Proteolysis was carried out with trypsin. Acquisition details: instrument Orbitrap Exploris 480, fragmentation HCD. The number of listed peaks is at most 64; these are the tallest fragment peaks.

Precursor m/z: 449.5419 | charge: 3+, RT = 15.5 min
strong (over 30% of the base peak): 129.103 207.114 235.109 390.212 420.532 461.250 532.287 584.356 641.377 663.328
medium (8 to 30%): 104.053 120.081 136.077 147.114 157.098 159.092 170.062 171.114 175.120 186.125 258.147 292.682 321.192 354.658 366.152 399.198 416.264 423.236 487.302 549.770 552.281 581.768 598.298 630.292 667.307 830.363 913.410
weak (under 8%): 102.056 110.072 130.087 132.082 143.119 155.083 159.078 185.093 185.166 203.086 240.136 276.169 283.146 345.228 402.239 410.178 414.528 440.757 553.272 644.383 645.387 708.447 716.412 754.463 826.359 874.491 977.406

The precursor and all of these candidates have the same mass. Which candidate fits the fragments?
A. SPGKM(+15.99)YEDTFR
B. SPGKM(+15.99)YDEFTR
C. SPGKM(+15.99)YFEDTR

Pick B, SPGKM(+15.99)YDEFTR. Matched b and y fragment ions: 8 for A, 10 for B and 8 for C.

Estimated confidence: firm, 99%
Ions assigned: 102.06 [immonium E], 104.05 [immonium M], 120.08 [immonium F], 136.08 [immonium Y], 157.10 [a2], 175.12 [y1], 185.09 [b2], 276.17 [y2], 420.53 [y10+++], 423.24 [y3], 549.77 [y9-CH4SO++], 552.28 [y4], 581.77 [y9++], 598.30 [y10-CH4SO++], 630.29 [y10++], 667.31 [y5], 830.36 [y6], 913.41 [y7-CH4SO], 977.41 [y7]
Further peaks fit a co-eluting peptide: SGLGPAAVAR, charge 2, m/z 449.76; its peaks: 258.15 [b3], 345.23 [y3], 416.26 [y4], 487.30 [y5], 584.36 [y6], 641.38 [y7], 754.46 [y8]